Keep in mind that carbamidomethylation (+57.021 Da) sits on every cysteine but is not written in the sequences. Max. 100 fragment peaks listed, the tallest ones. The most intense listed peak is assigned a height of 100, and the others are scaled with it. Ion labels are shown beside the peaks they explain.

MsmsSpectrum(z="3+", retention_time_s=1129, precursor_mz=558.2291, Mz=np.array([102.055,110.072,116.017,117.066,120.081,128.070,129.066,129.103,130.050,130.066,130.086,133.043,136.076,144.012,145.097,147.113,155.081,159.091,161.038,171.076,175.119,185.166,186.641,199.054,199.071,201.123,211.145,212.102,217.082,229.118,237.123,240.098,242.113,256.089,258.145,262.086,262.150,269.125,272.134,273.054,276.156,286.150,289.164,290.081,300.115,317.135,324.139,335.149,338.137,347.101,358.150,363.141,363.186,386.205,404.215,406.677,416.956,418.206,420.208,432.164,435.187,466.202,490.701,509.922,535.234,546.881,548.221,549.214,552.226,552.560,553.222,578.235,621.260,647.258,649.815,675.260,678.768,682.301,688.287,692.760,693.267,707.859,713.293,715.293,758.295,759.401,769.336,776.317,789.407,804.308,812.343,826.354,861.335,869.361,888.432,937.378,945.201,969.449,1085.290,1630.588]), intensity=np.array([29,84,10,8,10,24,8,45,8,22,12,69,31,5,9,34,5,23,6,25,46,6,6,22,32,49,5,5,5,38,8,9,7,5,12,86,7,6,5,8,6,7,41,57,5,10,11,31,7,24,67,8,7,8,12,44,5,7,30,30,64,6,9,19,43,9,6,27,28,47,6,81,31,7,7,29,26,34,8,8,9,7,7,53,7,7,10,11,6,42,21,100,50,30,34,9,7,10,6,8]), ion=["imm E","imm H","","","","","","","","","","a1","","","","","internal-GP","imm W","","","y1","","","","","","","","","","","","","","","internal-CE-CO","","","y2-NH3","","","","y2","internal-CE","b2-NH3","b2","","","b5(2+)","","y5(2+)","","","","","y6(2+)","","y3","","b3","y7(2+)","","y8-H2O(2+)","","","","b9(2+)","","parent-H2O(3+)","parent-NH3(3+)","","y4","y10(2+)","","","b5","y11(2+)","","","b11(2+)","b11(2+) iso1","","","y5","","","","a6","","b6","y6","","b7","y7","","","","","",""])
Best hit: CRDGWEGPHCENR
P(correct): 0.99
Elemental formula: C66H97N25O23S2 | Theoretical neutral mass: 1671.6631 Da | Precursor mass error: +1.4 ppm | Intensity explained: 53% | Backbone bonds with an ion: 10 of 12 | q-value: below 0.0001 | Organism: Homo sapiens | Observed mass: 1671.665 Da | Residues whose order the peaks leave open: C1-R2, G4-W5

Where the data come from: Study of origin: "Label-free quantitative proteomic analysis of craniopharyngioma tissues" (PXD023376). Source organism: Homo sapiens. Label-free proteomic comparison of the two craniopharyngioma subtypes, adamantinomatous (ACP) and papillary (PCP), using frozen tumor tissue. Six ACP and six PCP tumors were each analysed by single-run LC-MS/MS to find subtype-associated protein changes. Sample details: material: tumor tissue; clinical group: adamantinomatous craniopharyngioma. Proteins were cut into peptides with trypsin. Spectra from Q Exactive Plus, fragmentation method HCD.